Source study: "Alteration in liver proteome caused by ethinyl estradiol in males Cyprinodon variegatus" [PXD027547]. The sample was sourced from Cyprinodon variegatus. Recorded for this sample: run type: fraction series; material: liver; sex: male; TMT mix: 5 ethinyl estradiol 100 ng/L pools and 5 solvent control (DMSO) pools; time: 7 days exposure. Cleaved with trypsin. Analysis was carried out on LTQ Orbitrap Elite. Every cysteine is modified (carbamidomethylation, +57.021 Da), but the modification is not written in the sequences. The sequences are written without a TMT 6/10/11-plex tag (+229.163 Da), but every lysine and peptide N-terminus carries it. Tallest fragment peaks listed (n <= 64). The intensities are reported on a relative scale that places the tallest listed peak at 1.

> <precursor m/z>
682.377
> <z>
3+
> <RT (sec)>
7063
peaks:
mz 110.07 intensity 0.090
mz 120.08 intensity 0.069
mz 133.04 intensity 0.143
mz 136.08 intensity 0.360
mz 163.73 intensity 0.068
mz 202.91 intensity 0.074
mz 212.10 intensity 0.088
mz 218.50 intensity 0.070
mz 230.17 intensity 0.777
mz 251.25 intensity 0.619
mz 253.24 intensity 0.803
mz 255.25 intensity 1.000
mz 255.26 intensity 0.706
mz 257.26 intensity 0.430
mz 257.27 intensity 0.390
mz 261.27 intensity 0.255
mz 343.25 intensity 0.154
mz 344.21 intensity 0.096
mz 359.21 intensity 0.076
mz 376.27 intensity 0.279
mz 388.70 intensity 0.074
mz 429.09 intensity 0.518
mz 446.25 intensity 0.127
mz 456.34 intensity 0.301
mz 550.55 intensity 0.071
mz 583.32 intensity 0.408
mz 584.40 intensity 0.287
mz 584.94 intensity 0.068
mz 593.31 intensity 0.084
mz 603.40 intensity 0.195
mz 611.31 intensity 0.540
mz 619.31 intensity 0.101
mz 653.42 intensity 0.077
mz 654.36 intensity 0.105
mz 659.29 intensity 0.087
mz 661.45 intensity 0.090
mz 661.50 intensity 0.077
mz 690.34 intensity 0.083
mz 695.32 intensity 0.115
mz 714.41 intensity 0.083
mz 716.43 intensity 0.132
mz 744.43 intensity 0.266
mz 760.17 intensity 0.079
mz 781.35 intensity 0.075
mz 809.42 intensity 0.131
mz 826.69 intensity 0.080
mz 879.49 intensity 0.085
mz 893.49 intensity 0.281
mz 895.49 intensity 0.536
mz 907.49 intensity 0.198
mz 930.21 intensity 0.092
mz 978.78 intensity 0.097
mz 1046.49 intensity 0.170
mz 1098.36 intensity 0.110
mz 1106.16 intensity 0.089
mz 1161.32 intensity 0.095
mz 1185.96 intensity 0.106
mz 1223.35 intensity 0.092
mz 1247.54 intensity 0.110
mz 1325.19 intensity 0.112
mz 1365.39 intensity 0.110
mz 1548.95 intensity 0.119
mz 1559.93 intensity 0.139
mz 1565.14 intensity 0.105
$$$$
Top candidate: LLQCYPPPEDGAVK - 99%
PTMs: only the fixed ones | Formula: C87[13C]8H151N19[15N]2O26S | Theoretical neutral mass: 2044.1069 Da | Explained intensity: 24% | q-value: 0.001 | Order taken from the database: P6-D10, G11-V13
Assignments:
133.04	C(cam) immonium
136.08	Y immonium
230.17	whole tag
343.25	b1
376.27	y1
456.34	b2
584.40	b3
603.40	y4
716.43	a4
744.43	b4
879.49	a5
907.49	b5